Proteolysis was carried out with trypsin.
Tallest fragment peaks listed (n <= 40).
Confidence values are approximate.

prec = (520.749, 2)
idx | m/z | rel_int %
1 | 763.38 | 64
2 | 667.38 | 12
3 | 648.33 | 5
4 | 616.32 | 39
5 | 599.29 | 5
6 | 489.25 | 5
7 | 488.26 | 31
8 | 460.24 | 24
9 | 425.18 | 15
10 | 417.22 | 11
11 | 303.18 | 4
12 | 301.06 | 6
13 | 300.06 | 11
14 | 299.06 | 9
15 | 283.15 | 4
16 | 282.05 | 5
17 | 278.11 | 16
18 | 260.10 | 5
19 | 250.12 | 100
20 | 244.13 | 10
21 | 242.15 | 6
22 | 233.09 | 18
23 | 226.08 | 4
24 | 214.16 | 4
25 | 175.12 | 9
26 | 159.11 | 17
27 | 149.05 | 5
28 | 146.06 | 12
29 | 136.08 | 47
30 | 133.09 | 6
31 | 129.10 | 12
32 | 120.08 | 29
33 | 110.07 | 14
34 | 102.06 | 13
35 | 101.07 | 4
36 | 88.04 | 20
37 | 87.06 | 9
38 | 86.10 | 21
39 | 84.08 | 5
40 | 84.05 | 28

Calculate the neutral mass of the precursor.
1039.483 Da. Working: subtract the proton mass 1.00728 from the m/z, then multiply by 2.

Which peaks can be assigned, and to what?
175.12	y1+
303.18	y3+
417.22	y4+
488.26	y5+
616.32	y6+
763.38	y7+
278.11	b2+
425.18	b3+
599.29	y6-NH3+
260.10	b2-H2O+
87.06	a1+
250.12	a2+
84.05	immonium Q-NH3
101.07	immonium Q
120.08	immonium F
136.08	immonium Y

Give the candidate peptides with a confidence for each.
NYFQANGAR
Match probability: 0.99

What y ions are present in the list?
y1, y3, y4, y5, y6 and y7.

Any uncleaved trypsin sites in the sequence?
No missed cleavages.

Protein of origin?
CAG pathogenicity island protein 12 (cagT, P97245, Helicobacter pylori), residues 107 to 115.

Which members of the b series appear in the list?
b2 and b3.